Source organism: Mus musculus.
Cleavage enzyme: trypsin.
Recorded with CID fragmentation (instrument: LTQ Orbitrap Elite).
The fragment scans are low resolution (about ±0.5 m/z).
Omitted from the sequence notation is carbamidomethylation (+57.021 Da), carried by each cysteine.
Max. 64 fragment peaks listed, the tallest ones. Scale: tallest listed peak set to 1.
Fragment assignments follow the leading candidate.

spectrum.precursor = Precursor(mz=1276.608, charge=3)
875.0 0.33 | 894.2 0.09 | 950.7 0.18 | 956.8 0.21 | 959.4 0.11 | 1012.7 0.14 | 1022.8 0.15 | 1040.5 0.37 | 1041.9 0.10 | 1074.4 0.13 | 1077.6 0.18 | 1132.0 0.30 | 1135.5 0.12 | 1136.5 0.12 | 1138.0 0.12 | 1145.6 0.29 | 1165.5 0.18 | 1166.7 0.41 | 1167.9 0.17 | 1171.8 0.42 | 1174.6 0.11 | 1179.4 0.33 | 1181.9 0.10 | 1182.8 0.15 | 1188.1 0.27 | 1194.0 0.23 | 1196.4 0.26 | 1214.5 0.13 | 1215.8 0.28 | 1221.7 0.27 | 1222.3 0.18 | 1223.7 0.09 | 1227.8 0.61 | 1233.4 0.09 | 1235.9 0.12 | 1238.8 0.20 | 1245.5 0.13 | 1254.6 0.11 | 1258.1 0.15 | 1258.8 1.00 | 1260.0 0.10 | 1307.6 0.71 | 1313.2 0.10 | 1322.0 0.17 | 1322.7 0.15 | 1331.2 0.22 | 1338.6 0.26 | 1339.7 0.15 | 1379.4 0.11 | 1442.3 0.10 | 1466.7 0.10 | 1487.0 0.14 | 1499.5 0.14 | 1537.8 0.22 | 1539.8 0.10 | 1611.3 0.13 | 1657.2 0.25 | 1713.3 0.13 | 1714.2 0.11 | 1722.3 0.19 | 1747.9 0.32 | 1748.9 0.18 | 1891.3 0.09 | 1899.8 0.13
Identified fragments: y16++ 875.0, y17++ 956.8, y19++ 1077.6, y22++ 1307.6, y25++ 1442.3, y26++ 1499.5, y28++ 1611.3, y31+++ 1171.8, b11+ 1214.5, b13+ 1537.8, b17++ 1040.5, b19++ 1145.6, b21++ 1245.5, b23++ 1331.2, b30++ 1722.3, y31-H2O++ 1747.9, b11-H2O+ 1196.4, b30-H2O++ 1713.3, b32+++ or y32-H2O+++ 1227.8
Likeliest peptide: EWGYASHNGPDHWHELYPIAKGDN[Deamidated]QSPIELHTK
Chance of being right: 20%
Other possibilities: EWGYASHNGPDHWHELYPIAKGDNQ[Deamidated]SPIELHTK (10%); EWGYASHN[Deamidated]GPDHWHELYPIAKGDNQSPIELHTK (10%); EWGYASHNGPDHWHELYPIAKGDNQSPIELHTK isolated at M+1 (5%)
Measured neutral mass: 3826.802 Da